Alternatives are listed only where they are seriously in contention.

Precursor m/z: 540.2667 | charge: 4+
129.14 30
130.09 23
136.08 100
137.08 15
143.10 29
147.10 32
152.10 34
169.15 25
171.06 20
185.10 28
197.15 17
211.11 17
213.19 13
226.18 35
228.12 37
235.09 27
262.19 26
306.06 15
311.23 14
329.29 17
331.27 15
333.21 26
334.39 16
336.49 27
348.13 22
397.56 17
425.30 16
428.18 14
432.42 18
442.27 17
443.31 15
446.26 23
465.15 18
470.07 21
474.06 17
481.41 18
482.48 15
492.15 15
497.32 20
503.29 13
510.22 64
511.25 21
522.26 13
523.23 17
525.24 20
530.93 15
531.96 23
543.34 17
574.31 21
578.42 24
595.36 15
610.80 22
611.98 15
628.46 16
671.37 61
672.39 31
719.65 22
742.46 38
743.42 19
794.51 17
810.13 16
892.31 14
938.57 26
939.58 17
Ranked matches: {"VQTPQS(ph)PHQHPVAPGAIADK": "80%", "VQT(ph)PQSPHQHPVAPGAIADK": "20%"}
The fragments leave the site open.
Source protein: IQ motif and SEC7 domain-containing protein 3 (Iqsec3, Q3TES0); Location: 127-146; Taxon: Mus musculus; Precursor neutral mass: 2157.038 Da
Marked peaks under the best match: 129.14 y1-H2O, 147.10 y1, 211.11 b2-NH3, 228.12 b2, 262.19 y2, 311.23 b3-H2O, 329.29 b3, 333.21 y3, 446.26 y4, 470.07 y10^2, 574.31 y6, 671.37 y7, 672.39 y7 isotope, 719.65 y14^2, 742.46 y8, 743.42 y8 isotope, 938.57 y10, 939.58 y10 isotope

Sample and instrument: Material from Mus musculus was analysed. Instrument | Orbitrap Fusion Lumos. Fragment m/z values are accurate only to about 0.5.